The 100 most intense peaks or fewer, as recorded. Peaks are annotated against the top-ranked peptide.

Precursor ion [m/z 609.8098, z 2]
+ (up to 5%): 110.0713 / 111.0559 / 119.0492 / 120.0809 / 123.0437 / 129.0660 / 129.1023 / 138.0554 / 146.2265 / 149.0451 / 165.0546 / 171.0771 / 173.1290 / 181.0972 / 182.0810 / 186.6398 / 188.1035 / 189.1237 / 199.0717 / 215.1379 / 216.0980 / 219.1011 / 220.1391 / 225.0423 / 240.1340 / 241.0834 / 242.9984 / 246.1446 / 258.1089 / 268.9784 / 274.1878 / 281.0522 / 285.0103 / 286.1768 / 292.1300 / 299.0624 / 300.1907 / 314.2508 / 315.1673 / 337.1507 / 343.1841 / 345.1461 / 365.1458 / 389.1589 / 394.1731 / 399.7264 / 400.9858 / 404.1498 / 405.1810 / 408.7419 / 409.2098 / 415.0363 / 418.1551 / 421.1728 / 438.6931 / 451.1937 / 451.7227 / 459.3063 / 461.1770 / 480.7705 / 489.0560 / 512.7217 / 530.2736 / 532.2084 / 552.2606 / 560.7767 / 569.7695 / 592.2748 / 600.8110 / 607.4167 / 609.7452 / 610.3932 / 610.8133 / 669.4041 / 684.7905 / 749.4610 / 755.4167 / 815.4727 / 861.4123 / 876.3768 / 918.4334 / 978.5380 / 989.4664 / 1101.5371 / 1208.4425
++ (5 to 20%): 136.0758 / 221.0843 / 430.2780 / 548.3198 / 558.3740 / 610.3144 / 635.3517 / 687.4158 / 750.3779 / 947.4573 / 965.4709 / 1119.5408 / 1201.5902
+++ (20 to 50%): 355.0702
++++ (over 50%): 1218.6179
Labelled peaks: 274.1878 (y2 +RV); 430.2780 (y4 +GV); 558.3740 (y5 +K); 687.4158 (y6 +E); 815.4727 (y7 +Q); 978.5380 (y8 +Y); 241.0834 (b2 +[Gln->pyro-Glu]-QE); 404.1498 (b3 +Y); 532.2084 (b4 +Q); 1101.5371 (b9); 669.4041 (y6-H2O); 399.7264 (y7-NH3 2+); 480.7705 (y8-H2O 2+); 600.8110 (p-H2O 2+); 1218.6179 (p); 136.0758 (imm(Y))
Rank 1: [Gln->pyro-Glu]-QEYQEKGVRV, probability 99%
Elemental formula: C53H83N15O18; Intensity explained: 42%; Cleavages seen: 7 of 9; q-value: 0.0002; Protein: Actin-related protein 2 (ACTR2, P61160); Protein positions: 376-385; Species: Homo sapiens; Precursor neutral mass: 1217.605 Da; Residues the ladder does not order: Q1-E2, G7-V8

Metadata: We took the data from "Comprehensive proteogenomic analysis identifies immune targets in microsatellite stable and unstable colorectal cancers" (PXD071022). Source organism: Homo sapiens. Sample conditions: material: primary tumor tissue (large intestine); clinical group: mucinous adenocarcinoma; extract: HLA class I peptides (W6/32 immunoprecipitation). Digestion: none; peptides measured without protease treatment. Spectra were acquired on Orbitrap Ascend.